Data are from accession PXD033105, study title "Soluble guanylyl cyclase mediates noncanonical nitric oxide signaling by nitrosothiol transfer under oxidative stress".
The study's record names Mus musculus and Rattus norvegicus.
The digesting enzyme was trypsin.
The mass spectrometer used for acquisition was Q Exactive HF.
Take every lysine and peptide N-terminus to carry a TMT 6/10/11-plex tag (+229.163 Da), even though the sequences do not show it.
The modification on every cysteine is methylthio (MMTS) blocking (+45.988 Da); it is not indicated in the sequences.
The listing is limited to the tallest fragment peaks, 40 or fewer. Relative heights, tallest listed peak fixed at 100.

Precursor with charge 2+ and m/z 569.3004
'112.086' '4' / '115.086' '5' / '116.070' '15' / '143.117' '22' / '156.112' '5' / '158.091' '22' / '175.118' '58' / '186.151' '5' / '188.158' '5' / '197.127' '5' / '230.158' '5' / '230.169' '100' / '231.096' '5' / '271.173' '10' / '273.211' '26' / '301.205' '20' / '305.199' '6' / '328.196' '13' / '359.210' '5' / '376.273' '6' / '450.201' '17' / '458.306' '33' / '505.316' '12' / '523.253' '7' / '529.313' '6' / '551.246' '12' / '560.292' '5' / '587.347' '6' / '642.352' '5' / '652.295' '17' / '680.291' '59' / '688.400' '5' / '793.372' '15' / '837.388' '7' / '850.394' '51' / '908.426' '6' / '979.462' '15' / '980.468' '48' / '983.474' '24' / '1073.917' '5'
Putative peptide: ACTELGIR
Estimated confidence: very high
Other possibilities: none found
Modified residues: only the fixed ones; Chemical formula: C44[13C]4H85N12[15N]O14S2; Precursor error: -2.0 ppm; Matched intensity: 71%; Order taken from the database: none
Peak labels: 112.086 [imm R-17], 158.091 [y1-17], 175.118 [y1], 230.169 [cleaved tag], 231.096 [TE internal], 271.173 [y2-17], 273.211 [a1], 301.205 [b1], 328.196 [y3-17], 450.201 [b2], 458.306 [y4], 523.253 [a3], 551.246 [b3], 560.292 [precursor-18(2+)], 587.347 [y5], 652.295 [a4], 680.291 [b4], 688.400 [y6], 793.372 [b5], 837.388 [y7], 850.394 [b6]